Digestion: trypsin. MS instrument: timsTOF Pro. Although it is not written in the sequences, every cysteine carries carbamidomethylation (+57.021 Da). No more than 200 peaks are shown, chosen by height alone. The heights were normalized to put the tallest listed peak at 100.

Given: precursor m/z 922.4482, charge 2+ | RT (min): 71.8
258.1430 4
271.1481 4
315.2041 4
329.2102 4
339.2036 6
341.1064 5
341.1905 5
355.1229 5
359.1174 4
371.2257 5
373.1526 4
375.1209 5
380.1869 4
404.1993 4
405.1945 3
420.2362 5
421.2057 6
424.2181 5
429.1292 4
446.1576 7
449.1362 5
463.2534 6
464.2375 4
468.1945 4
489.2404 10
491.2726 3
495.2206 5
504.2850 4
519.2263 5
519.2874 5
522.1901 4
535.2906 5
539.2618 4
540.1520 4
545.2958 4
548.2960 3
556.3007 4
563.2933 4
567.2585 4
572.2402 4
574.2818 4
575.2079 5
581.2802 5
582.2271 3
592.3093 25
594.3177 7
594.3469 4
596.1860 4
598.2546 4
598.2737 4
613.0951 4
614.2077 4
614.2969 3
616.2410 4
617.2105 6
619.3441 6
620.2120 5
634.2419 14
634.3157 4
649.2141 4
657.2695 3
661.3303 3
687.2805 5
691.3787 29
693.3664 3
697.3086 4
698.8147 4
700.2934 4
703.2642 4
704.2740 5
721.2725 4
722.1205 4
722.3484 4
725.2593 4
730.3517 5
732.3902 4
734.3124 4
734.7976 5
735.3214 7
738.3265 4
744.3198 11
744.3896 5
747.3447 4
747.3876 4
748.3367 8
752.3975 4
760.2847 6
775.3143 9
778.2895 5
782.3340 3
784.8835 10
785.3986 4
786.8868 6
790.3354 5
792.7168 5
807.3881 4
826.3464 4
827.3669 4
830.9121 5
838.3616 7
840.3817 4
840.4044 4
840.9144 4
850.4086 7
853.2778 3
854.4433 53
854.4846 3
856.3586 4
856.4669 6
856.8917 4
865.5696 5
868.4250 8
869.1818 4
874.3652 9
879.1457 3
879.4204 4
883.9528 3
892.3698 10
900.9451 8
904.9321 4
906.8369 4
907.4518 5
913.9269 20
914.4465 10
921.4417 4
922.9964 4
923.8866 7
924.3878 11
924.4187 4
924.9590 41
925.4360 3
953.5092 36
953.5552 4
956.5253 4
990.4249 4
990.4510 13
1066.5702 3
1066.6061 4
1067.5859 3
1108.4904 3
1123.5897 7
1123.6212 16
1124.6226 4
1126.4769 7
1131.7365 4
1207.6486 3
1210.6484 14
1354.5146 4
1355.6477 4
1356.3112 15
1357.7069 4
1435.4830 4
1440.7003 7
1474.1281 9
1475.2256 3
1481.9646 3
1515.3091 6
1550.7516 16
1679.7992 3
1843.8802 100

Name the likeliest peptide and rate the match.
FQQDDSGLVYVTCALK
Certainty: near certain, 99%
Competing matches: none close

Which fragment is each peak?
int. SGL 258.14 | int. QDD 359.12 | int. VYVT 463.25 | y5 592.31 | b5-H2O 616.24 | b5 634.24 | y6 691.38 | b6-H2O 703.26 | b6 721.27 | b7-H2O 760.28 | y14^2+ 784.88 | y15-NH3^2+ 840.40 | y7 854.44 | prec-NH3^2+ 913.93 | y8 953.51 | b9 990.45 | y10 1123.62 | y10 isotope 1124.62 | y11 1210.65 | y13 1440.70 | y14-H2O 1550.75 | prec 1843.88

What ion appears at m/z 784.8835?
The m/z 784.8835 peak is y14^2+, meaning the last 14 residues (QDDSGLVYVTCALK), charge 2+.

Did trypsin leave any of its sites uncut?
Zero missed sites.

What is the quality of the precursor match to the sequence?
Calculated m/z 922.4484 implies an error of -0.2 ppm.